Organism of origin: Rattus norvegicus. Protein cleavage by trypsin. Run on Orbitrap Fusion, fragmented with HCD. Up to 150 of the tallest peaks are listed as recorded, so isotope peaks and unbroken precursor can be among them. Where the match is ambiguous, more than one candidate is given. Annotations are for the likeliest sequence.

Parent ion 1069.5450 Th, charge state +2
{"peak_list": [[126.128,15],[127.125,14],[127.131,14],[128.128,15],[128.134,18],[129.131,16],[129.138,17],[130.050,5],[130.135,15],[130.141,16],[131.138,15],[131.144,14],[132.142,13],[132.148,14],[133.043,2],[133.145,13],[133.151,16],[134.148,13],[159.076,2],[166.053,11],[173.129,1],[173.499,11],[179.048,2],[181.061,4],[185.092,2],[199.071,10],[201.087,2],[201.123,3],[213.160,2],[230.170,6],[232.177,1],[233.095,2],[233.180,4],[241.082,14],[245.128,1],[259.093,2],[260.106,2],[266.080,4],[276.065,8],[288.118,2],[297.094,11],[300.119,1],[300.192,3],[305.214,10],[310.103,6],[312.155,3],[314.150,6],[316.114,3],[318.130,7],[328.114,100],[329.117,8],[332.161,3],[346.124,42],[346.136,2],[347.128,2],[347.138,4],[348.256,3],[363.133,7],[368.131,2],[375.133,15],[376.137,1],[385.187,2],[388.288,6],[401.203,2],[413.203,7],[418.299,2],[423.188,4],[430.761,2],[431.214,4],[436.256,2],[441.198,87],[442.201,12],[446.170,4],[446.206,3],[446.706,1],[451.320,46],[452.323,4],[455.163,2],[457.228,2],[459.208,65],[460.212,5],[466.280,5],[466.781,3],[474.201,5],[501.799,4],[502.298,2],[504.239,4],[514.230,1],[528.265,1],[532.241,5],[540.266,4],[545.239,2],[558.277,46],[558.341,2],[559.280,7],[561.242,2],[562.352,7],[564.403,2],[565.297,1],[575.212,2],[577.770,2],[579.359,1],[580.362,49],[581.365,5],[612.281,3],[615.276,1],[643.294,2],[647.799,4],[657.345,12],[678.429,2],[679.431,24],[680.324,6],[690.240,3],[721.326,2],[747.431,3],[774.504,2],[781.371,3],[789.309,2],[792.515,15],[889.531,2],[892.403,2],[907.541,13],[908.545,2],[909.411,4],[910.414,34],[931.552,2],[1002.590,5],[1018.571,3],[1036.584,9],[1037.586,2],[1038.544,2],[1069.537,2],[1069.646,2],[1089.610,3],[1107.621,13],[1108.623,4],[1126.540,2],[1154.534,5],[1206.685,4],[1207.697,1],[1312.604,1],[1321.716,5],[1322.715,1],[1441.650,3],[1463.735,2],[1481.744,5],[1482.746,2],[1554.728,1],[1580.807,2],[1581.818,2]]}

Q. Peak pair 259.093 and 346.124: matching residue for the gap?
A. The spacing of 87.031 matches serine (S), whose residue mass is 87.032.

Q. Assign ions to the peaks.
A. 451.320 = y1 +K[+304.2071] | 580.362 = y2 +E | 679.431 = y3 +V | 792.515 = y4 +L | 907.541 = y5 +D | 1036.584 = y6 +E | 1107.621 = y7 +A | 1206.685 = y8 +V | 1321.716 = y9 +D | 1481.744 = y10 +C[+57.0215] | 1580.807 = y11 +V | 259.093 = b2 +[+42.0106]-SE | 346.124 = b3 +S | 459.208 = b4 +L | 558.277 = b5 +V | 657.345 = b6 +V | 562.352 = y2-18 | 774.504 = y4-18 | 889.531 = y5-18 | 1018.571 = y6-18 | 1089.610 = y7-18 | 1463.735 = y10-18 | 241.082 = b2-18 | 328.114 = b3-18 | 441.198 = b4-18 | 540.266 = b5-18 | 1441.650 = b13-18 | 318.130 = a3 | 431.214 = a4 | 173.129 = internal SL-28 | 201.087 = internal AE | 201.123 = internal SL | 213.160 = internal LV | 260.106 = internal VC[+57.0215] | 276.065 = internal C[+57.0215]D | 300.192 = internal SLV | 316.114 = internal AED | 375.133 = internal VC[+57.0215]D | 446.170 = internal C[+57.0215]DVA | 457.228 = internal EDLV | 474.201 = internal VVC[+57.0215]D | 133.043 = immonium C(cam) | 305.214 = tag ion | 126.128 = reporter | 127.125 = reporter | 127.131 = reporter | 128.128 = reporter | 128.134 = reporter | 129.131 = reporter | 129.138 = reporter | 130.135 = reporter | 130.141 = reporter | 131.138 = reporter | 131.144 = reporter | 132.142 = reporter | 132.148 = reporter | 133.145 = reporter | 133.151 = reporter | 134.148 = reporter | 329.117 = b3-18 13C | 347.128 = b3 13C | 376.137 = internal VC[+57.0215]D 13C | 442.201 = b4-18 13C | 452.323 = y1 13C | 460.212 = b4 13C | 559.280 = b5 13C | 581.365 = y2 13C | 908.545 = y5 13C | 1037.586 = y6 13C | 1108.623 = y7 13C | 1207.697 = y8 13C | 1322.715 = y9 13C | 1482.746 = y10 13C | 1581.818 = y11 13C

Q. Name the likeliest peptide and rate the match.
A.
  [+42.0106]-SESLVVC[+57.0215]DVAEDLVEK[+304.2071] - 99%

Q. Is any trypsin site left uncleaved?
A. The peptide contains none.

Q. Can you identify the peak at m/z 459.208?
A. You are looking at b4 at m/z 459.208, which corresponds to the first 4 residues (SESL), charge 1+.